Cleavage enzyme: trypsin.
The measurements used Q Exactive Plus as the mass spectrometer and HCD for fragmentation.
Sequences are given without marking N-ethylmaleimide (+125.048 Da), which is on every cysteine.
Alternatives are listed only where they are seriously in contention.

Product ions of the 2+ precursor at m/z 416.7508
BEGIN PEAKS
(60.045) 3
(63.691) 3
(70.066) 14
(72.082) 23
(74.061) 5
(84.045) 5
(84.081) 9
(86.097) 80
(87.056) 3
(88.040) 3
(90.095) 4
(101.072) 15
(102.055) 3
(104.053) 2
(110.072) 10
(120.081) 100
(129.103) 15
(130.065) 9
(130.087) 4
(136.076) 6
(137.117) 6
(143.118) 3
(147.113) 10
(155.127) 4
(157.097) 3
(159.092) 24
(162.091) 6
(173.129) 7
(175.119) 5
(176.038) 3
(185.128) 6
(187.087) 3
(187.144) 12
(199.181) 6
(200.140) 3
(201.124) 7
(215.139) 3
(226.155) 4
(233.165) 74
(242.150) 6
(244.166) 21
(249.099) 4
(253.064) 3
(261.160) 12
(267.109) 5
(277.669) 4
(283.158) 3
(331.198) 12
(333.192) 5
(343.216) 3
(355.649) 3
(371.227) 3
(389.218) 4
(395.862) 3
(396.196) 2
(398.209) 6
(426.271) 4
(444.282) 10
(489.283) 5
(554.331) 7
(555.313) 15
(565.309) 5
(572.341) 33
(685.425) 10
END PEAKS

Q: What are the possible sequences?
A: FLQLSPK
Match probability: 99%

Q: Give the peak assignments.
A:
- 60.05: imm(S)
- 70.07: imm(P)
- 84.05: imm(Q-NH3)
- 84.08: imm(K-NH3)
- 86.10: imm(L/I)
- 101.07: imm(Q)
- 120.08: imm(F)
- 129.10: y1-H2O
- 130.09: y1-NH3
- 147.11: y1
- 173.13: internal LS-CO
- 201.12: internal LS
- 226.16: y2-H2O
- 233.17: a2
- 242.15: internal LQ
- 244.17: y2
- 261.16: b2
- 277.67: y5-H2O^2
- 331.20: y3
- 343.22: y6^2
- 389.22: b3
- 426.27: y4-H2O
- 444.28: y4
- 554.33: y5-H2O
- 555.31: y5-NH3
- 572.34: y5
- 685.43: y6

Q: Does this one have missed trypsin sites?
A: No site was missed.

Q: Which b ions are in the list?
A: b2 and b3.